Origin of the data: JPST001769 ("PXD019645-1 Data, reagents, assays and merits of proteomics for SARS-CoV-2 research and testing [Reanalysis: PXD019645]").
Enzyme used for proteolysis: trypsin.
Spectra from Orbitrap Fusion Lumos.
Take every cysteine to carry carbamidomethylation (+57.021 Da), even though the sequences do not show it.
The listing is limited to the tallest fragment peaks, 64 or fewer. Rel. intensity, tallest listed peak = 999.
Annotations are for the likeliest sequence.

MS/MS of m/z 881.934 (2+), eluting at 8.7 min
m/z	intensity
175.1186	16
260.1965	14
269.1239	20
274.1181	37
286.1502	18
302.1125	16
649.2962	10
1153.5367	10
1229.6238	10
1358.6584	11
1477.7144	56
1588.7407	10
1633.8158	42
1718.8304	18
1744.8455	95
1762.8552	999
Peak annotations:
* 175.1186 = y1
* 1153.5367 = y9
* 1477.7144 = y12
* 1633.8158 = y13
* 286.1502 = b2
* 1229.6238 = b10
* 1358.6584 = b11
* 1588.7407 = b13
* 269.1239 = b2-NH3
* 1762.8552 = prec
Likeliest peptide: ERPQVELTFEETER (probable)
Calculated mass: 1761.8533 Da | Backbone bonds with an ion: 6 of 13 | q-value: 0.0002 | Residues the ladder does not order: P3-V5, E6-E10, T12-E13